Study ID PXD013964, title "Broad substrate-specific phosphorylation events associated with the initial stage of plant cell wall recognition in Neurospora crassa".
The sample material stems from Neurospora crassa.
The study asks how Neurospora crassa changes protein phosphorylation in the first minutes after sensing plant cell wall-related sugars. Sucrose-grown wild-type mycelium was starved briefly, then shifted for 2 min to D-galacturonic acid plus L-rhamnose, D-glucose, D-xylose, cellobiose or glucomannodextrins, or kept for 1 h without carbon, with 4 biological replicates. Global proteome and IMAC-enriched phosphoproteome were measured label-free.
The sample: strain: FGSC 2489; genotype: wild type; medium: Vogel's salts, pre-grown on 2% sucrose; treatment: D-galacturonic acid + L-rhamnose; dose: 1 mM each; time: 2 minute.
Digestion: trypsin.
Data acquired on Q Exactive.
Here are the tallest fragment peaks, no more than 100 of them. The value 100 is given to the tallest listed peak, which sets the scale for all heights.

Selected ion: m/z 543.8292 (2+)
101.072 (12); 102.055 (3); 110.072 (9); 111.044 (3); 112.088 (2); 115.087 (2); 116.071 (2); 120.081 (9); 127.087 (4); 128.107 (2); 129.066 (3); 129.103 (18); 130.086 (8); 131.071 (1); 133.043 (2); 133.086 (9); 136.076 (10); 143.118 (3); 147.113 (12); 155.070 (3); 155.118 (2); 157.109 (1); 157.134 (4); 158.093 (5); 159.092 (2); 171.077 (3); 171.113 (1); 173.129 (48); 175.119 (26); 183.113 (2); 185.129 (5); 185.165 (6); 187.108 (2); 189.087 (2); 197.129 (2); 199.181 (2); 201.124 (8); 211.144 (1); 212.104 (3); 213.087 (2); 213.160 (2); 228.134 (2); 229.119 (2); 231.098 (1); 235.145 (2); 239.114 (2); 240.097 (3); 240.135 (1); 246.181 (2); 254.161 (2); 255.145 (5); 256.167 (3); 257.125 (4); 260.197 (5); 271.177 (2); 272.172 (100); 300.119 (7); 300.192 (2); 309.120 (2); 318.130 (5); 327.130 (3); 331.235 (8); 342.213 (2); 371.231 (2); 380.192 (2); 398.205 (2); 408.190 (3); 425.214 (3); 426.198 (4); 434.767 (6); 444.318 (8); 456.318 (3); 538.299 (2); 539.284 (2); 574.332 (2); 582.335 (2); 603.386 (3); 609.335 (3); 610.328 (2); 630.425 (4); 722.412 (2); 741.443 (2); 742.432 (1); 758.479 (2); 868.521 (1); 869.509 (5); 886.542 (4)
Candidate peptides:
1. TVQQSVIALK, probability 99%
PTMs: none; Chemical formula: C48H87N13O15; Precursor error: -0.6 ppm; Intensity explained: 32%; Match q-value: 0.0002; Protein: Ribosome quality control complex subunit 2 (NCU09191, Q1K6E8); Observed mass: 1085.644 Da
Peak assignments: 173.129 a2, 129.103 y1-H2O, 101.072 Q immonium, 147.113 y1, 130.086 y1-NH3, 331.235 y3, 444.318 y4, 201.124 b2, 434.767 y8-H2O²⁺, 260.197 y2, 869.509 y8-NH3, 886.542 y8, 630.425 y6, 371.231 y7-NH3²⁺, 758.479 y7, 741.443 y7-NH3, 300.192 int(SVI), 183.113 b2-H2O, 868.521 y8-H2O